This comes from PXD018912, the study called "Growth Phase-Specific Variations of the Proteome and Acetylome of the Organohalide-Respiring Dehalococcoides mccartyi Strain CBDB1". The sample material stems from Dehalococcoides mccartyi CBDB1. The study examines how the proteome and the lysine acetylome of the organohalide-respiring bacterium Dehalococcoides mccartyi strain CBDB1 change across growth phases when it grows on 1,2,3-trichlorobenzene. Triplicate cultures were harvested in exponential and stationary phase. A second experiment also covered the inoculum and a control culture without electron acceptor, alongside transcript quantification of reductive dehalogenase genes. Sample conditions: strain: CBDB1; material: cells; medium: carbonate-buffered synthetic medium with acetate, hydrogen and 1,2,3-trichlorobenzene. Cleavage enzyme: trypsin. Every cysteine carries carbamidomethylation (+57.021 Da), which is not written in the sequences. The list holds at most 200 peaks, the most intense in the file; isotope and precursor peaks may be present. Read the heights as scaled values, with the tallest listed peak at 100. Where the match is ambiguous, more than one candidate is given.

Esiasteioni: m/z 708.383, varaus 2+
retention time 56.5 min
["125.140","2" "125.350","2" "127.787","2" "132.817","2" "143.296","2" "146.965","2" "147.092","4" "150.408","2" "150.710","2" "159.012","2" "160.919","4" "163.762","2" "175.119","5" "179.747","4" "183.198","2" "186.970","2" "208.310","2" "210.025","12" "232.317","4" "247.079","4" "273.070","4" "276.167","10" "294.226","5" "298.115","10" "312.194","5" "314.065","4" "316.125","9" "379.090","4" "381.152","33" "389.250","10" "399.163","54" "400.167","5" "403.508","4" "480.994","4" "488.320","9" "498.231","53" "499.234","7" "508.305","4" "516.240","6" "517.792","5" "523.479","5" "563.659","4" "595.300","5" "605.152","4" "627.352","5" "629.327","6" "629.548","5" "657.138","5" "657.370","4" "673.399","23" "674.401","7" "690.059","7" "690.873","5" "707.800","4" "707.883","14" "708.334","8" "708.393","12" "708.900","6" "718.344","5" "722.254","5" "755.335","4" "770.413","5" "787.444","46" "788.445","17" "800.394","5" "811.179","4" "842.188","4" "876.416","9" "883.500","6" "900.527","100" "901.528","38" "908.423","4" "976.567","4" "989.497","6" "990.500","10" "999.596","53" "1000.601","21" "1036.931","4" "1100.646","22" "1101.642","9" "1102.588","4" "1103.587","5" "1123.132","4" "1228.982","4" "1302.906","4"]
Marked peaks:
175.119	y1+
276.167	y2+
389.250	y3+
488.320	y4+
673.399	y6+
787.444	y7+
900.527	y8+
999.596	y9+
1100.646	y10+
316.125	b3+
516.240	b5+
629.327	b6+
800.394	b8+
770.413	y7-NH3+
883.500	y8-NH3+
298.115	b3-H2O+
399.163	b4-H2O+
498.231	b5-H2O+
400.167	b4-H2O+ isotope
499.234	b5-H2O+ isotope
674.401	y6+ isotope
788.445	y7+ isotope
901.528	y8+ isotope
1000.601	y9+ isotope
1101.642	y10+ isotope
Ranking:
- (carb)-GNTTVINGQVITR	fairly confident
Modifications: carbamylation on the N-terminus | Formula: C58H102N20O21 | Monoisotopic mass: 1414.7528 Da | Explained intensity: 64% | Backbone bonds with an ion: 10 of 12 | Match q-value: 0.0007 | Protein: 3-phosphoshikimate 1-carboxyvinyltransferase (aroA, Q3ZZI5) | Observed mass: 1414.751 Da